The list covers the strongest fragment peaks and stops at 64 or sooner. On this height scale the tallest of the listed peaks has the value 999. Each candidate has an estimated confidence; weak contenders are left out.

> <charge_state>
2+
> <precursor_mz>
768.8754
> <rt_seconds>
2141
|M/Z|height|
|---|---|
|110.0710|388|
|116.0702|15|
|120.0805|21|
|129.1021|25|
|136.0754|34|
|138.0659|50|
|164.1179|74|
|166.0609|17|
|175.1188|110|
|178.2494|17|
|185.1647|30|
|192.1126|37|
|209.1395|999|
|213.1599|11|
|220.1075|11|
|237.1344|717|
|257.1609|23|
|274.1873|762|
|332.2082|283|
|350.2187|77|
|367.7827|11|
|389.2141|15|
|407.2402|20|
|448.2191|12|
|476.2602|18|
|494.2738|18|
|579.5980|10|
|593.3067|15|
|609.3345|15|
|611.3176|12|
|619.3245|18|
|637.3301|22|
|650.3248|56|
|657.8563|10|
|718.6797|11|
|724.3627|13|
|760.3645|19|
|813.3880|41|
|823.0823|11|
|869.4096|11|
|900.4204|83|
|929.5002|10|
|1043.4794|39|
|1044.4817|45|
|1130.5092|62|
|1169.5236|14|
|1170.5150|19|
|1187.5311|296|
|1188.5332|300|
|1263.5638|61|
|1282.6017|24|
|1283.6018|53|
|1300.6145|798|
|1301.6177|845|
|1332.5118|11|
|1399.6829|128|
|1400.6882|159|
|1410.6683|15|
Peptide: HVLGSE[Methyl]SYGGFDVR
How sure: 0.90
Modified residues: methylation on E6
Chemical formula: C68H101N19O22
Calculated monoisotopic mass: 1535.7369 Da
Backbone bonds with an ion: 12 of 13
Observed mass: 1535.736 Da
Order not shown by the fragments: G10-F11
Identified fragments: H immonium 110.0710, F immonium 120.0805, Y immonium 136.0754, y1 175.1188, int(VL-CO) 185.1647, a2 209.1395, int(VL) 213.1599, b2 237.1344, y2-NH3 257.1609, y2 274.1873, b3-H2O 332.2082, b3 350.2187, y3 389.2141, b4 407.2402, b5-H2O 476.2602, b5 494.2738, y5 593.3067, a6 609.3345, b6-H2O 619.3245, b6 637.3301, y6 650.3248, b7 724.3627, precursor-NH3(2+) 760.3645, y7 813.3880, b8-H2O 869.4096, y8 900.4204, y9 1043.4794, y9 M+1 1044.4817, y10 1130.5092, y11-H2O 1169.5236, y11-NH3 1170.5150, y11 1187.5311, y11 M+1 1188.5332, b12 1263.5638, y12-H2O 1282.6017, y12 1300.6145, y12 M+1 1301.6177, y13 1399.6829, y13 M+1 1400.6882

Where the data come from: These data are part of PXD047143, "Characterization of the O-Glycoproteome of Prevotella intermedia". Origin (species): Prevotella intermedia ATCC 25611 = DSM 20706. Recorded for this sample: strain: ATCC 25611. Protease for the digest: trypsin. Spectrometer: Orbitrap Fusion Lumos.